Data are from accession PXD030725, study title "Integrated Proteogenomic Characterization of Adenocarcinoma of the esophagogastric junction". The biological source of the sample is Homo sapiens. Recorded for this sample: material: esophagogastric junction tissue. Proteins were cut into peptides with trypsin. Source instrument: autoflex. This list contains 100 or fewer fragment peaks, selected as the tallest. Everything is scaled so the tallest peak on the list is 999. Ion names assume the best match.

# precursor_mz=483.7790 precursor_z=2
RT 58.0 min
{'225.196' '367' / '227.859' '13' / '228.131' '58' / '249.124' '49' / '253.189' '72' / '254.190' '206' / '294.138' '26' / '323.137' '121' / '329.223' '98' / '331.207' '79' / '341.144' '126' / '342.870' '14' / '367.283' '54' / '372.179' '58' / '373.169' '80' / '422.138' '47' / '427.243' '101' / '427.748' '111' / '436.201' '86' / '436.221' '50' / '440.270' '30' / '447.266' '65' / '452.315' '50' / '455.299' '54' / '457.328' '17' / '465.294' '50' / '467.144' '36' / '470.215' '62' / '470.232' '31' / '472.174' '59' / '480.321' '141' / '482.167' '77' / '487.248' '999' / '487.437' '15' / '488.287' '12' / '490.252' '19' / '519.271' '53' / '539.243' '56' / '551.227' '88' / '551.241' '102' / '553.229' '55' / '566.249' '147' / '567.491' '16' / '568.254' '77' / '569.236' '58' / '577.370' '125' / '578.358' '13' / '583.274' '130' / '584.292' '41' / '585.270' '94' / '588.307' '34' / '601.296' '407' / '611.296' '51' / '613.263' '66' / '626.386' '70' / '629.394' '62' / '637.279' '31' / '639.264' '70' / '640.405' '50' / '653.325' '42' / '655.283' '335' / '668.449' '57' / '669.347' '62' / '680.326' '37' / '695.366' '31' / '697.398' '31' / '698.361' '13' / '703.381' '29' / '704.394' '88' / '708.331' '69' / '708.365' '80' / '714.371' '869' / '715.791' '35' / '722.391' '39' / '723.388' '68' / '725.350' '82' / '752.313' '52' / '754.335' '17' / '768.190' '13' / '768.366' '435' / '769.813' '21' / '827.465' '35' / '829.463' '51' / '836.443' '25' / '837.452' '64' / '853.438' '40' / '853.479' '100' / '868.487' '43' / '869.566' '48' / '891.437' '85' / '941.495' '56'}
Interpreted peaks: 487.248 y4, 601.296 y5 +N, 714.371 y6 +L, 827.465 y7 +L, 253.189 b2 +(+26)-IL, 480.321 b4 +LN, 577.370 b5 +P, 373.169 y3-NH3, 470.232 y4-NH3, 583.274 y5-H2O, 225.196 a2, 341.144 PQD internal
Putative peptide: (+26)-ILLNPQDK
Confidence in the match: moderate
Observed mass: 965.543 Da